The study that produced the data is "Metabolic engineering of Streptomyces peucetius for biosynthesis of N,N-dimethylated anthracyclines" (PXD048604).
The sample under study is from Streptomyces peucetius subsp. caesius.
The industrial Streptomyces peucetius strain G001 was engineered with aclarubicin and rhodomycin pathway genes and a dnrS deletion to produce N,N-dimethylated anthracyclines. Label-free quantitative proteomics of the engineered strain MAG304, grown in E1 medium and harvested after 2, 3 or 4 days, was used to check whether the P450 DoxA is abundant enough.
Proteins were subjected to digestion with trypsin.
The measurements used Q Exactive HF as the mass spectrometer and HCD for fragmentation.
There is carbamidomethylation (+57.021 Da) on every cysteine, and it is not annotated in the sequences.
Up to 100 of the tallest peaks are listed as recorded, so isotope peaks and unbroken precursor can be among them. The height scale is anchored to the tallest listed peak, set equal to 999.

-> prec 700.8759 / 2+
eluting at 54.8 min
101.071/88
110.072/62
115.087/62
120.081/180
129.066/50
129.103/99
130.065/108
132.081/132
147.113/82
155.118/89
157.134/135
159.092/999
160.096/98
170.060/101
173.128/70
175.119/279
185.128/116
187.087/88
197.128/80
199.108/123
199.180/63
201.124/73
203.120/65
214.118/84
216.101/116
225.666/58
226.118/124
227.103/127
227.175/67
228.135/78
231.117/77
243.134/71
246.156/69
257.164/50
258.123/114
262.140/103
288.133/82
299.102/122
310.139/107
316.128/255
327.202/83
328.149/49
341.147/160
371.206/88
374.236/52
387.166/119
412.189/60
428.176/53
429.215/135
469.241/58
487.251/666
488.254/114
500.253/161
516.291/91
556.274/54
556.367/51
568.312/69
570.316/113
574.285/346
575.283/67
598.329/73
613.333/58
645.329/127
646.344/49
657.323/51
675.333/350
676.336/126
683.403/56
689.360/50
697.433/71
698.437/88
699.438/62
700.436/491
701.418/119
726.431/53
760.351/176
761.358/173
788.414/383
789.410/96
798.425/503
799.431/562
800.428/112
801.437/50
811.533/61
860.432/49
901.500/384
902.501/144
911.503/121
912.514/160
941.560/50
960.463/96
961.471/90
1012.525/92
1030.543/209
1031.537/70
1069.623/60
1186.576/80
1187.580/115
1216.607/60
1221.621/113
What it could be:
1. LAWELLTSPQDK (very strong)
PTMs: none
Elemental formula: C64H101N15O20
Monoisotopic mass: 1399.7347 Da
Error: +1.8 ppm
Bonds covered: 9 of 11
Protein: Alanine--tRNA ligase (alaS, A0ABY6I5S0)
Protein's organism: Streptomyces peucetius
Neutral mass: 1399.737 Da
Order not shown by the fragments: L1-A2, P9-Q10
Labelled peaks: 159.09 [Imm-W] | 487.25 [y4+] | 901.50 [y8+] | 788.41 [y7+] | 675.33 [y6+] | 574.29 [y5+] | 1030.54 [y9+] | 500.25 [b4+] | 341.15 [int(PQD)] | 902.50 [y8+ 13C] | 157.13 [a2+] | 429.22 [int(WEL)] | 676.34 [y6+ 13C] | 387.17 [int(AWE)] | 185.13 [b2+] | 488.25 [y4+ 13C] | 262.14 [y2+] | 129.10 [y1-H2O+] | 160.10 [Imm-W 13C] | 789.41 [y7+ 13C] | 1012.53 [y9-H2O+] | 101.07 [Imm-Q] | 371.21 [b3+] | 147.11 [y1+] | 575.28 [y5+ 13C] | 1216.61 [y10+] | 469.24 [y4-H2O+] | 613.33 [b5+] | 556.27 [y5-H2O+] | 428.18 [int(SPQD)] | 657.32 [y6-H2O+]